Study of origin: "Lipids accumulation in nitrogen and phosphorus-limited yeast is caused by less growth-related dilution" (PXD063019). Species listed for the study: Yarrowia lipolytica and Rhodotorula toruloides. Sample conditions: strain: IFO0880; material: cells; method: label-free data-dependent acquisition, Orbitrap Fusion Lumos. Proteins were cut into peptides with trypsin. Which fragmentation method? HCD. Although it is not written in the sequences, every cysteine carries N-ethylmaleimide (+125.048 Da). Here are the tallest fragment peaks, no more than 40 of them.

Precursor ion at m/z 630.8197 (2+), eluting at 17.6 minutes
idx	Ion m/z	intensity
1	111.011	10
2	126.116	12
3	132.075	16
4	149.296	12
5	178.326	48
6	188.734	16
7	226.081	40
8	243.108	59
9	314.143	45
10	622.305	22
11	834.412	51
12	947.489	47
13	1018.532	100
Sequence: NQALAQYHSTK
ID confidence: high
Formula: C54H85N17O18; Calculated mass: 1259.6258 Da; Explained intensity: 76%; Bond coverage: 3 of 10
Peak identities: 834.41 (y7), 947.49 (y8), 1018.53 (y9), 243.11 (b2), 314.14 (b3), 226.08 (b2-17), 622.31 (p-17^2)